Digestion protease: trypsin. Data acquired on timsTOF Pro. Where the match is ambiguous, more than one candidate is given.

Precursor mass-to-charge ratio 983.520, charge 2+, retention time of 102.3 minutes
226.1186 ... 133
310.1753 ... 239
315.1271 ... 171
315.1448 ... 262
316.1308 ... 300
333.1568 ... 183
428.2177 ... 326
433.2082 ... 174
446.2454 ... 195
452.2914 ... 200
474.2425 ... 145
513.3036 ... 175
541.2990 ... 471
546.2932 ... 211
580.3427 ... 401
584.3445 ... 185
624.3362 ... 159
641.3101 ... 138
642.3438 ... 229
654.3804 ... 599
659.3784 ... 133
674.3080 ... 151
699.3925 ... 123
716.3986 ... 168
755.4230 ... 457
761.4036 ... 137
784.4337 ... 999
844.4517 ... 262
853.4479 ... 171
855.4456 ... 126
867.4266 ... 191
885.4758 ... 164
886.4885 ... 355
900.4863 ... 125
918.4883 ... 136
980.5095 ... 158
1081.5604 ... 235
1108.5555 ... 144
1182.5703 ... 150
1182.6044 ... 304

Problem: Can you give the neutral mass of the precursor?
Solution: 1965.025 Da, i.e. (m/z − 1.00728) × 2.

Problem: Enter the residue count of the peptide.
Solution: It has 17 residues.

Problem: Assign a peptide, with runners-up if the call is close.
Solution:
* AGADIIITYYTPQLLQW | 0.99

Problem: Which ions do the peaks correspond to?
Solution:
333.16 y2 +QW
446.25 y3 +L
784.43 y6 +PQL
885.48 y7 +T
315.13 b4
428.22 b5 +I
541.30 b6 +I
654.38 b7 +I
755.42 b8 +T
918.49 b9 +Y
1081.56 b10 +Y
1182.60 b11 +T
315.14 y2-H2O
316.13 y2-NH3
900.49 b9-H2O
513.30 a6
226.12 PQ internal
580.34 PQLLQ internal